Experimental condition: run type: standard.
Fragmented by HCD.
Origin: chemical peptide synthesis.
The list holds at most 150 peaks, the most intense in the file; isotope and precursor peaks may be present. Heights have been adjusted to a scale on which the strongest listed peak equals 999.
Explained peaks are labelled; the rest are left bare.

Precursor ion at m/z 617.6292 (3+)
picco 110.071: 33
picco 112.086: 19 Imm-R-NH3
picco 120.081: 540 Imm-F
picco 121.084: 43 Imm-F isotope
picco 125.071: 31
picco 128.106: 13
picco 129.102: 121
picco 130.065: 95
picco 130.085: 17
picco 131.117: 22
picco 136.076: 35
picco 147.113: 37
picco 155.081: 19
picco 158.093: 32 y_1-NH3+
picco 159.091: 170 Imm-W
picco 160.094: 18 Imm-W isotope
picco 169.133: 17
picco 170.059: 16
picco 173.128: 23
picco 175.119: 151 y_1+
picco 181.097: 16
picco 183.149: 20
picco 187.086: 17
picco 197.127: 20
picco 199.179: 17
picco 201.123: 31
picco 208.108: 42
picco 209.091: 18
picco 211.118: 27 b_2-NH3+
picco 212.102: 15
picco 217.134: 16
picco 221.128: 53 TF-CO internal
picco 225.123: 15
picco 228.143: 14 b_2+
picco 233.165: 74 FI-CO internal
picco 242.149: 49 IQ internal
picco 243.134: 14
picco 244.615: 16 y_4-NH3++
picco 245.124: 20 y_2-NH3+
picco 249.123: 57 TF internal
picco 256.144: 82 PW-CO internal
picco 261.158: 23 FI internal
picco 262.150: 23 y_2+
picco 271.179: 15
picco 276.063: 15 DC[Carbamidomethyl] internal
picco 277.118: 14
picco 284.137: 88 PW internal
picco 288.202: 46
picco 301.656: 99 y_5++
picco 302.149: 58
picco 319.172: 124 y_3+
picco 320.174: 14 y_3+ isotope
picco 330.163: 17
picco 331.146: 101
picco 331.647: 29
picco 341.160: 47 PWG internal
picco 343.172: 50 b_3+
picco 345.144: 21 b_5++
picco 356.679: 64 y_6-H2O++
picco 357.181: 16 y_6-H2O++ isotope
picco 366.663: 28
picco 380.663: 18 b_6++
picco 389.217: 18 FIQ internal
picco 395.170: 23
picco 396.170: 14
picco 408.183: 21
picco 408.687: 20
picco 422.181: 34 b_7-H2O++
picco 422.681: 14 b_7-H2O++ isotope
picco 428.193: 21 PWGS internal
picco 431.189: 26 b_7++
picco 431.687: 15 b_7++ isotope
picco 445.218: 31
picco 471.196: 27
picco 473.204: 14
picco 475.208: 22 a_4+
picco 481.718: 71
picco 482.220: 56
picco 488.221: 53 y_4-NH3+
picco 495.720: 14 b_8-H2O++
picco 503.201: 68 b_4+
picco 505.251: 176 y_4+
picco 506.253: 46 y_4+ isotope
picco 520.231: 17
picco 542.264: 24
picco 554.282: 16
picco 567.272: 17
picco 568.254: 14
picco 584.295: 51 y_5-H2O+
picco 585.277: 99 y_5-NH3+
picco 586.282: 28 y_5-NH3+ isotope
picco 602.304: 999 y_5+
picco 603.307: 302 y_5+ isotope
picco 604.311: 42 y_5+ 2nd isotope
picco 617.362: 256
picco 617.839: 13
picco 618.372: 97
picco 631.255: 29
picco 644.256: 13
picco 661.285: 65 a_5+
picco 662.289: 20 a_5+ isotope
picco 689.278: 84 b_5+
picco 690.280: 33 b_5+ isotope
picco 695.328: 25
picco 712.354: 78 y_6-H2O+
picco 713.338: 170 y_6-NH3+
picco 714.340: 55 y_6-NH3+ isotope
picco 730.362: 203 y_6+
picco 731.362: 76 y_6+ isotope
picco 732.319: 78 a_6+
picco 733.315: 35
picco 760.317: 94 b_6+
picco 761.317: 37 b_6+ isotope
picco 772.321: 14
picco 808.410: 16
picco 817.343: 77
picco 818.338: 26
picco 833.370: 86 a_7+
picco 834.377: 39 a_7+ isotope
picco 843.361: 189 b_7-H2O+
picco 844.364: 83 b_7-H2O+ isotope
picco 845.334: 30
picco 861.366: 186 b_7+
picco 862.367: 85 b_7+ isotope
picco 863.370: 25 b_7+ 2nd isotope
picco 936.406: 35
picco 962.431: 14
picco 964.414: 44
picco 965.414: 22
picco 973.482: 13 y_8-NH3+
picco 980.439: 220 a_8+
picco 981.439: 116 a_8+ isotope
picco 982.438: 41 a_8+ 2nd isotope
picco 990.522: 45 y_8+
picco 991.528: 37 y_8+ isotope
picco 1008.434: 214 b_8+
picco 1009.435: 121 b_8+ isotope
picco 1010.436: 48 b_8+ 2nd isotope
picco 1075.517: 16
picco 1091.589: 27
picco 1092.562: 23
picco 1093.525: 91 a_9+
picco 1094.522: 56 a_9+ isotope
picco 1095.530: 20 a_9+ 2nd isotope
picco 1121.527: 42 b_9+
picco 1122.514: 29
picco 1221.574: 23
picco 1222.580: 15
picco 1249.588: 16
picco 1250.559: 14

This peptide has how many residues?
Residues: 15.

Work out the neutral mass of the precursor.
Applying (m/z − 1.00728) × 3 yields 1849.866 Da.

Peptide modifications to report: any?
Yes, it carries carbamidomethylation on C4.

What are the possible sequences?
ARDC[Carbamidomethyl]WATFIQPWGSR
Certainty: 99%
Competing matches: nothing close

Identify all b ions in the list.
b2, b3, b4, b5, b6, b7, b8 and b9.

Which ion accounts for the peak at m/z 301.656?
For m/z 301.656, the assignment is y_5++: the last 5 residues (PWGSR), charge 2+.